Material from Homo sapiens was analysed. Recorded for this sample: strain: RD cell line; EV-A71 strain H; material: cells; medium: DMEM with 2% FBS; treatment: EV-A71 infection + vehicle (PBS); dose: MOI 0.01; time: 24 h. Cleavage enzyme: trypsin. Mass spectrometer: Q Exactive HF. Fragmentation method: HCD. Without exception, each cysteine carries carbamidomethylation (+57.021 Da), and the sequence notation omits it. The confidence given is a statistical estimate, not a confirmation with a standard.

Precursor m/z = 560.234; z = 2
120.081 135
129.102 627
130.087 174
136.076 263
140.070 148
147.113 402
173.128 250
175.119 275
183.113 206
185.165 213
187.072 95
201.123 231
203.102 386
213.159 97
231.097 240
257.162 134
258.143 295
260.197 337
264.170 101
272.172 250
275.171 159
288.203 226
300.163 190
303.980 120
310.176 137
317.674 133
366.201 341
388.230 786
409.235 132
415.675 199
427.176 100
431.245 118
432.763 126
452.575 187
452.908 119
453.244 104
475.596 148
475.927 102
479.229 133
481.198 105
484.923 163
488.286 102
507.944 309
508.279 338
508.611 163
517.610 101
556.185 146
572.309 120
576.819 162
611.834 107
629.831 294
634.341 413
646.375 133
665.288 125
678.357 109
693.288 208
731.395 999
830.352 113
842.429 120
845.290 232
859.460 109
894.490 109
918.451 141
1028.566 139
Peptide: SAMHGDMDQK
Probability correct: 90%
Mods: none | Calculated monoisotopic mass: 1118.4485 Da | Bonds covered: 5 of 9 | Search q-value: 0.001 | Source protein: Eukaryotic initiation factor 4A-I (EIF4A1, P60842) | Precursor neutral mass: 1118.453 Da | Cleavage: one end was not made by the enzyme
Peak assignments:
| m/z | ion |
|---|---|
| 129.102 | y1-H2O |
| 130.087 | y1-NH3 |
| 147.113 | y1 |
| 257.162 | y2-H2O |
| 258.143 | y2-NH3 |
| 275.171 | y2 |
| 415.675 | y7++ |
| 427.176 | b4 |
| 481.198 | y8++ |
| 693.288 | y6 |
| 830.352 | y7 |
| 845.290 | b8 |